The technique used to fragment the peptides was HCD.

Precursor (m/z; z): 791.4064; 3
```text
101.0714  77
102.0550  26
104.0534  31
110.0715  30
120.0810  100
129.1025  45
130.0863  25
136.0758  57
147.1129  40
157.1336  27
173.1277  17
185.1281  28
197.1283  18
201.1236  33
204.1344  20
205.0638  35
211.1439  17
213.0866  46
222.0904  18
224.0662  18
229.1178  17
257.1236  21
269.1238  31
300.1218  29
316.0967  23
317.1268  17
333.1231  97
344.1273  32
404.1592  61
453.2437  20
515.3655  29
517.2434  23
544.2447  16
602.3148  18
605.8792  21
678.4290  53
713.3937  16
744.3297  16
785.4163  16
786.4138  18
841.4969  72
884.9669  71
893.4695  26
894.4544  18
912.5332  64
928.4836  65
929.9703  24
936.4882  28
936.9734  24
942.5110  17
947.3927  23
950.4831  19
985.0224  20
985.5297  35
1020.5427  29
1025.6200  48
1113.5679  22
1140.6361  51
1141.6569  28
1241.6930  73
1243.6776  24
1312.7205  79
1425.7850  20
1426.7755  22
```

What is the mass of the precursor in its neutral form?
(m/z − 1.00728) × 3 = 2371.197 Da.

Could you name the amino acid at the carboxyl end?
Lysine (K).

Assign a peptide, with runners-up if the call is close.
#1 M[Oxidation]GQALSPDMLATDLAYYLVRK: secure, 99%

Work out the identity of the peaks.
101.0714 (imm. Q), 104.0534 (imm. M), 129.1025 (y1-H2O), 130.0863 (y1-NH3), 136.0758 (imm. Y), 147.1129 (y1), 157.1336 (AL-CO internal), 173.1277 (LS-CO internal), 185.1281 (AL internal), 201.1236 (LS internal), 205.0638 (b2), 213.0866 (PD internal), 229.1178 (DL internal), 257.1236 (GQA internal), 269.1238 (b3-CH4SO), 316.0967 (b3-NH3), 333.1231 (b3), 344.1273 (PDM internal), 404.1592 (b4), 453.2437 (b5-CH4SO), 515.3655 (y4), 517.2434 (b5), 678.4290 (y5), 841.4969 (y6), 884.9669 (y15++), 912.5332 (y7), 928.4836 (y16++), 947.3927 (b9), 985.0224 (y17++), 985.5297 (y17++ isotope), 1020.5427 (y18++), 1025.6200 (y8), 1140.6361 (y9), 1241.6930 (y10), 1312.7205 (y11)

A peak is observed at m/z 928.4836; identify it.
m/z 928.4836, ion y16++, the last 16 residues (SPDMLATDLAYYLVRK), charge 2+.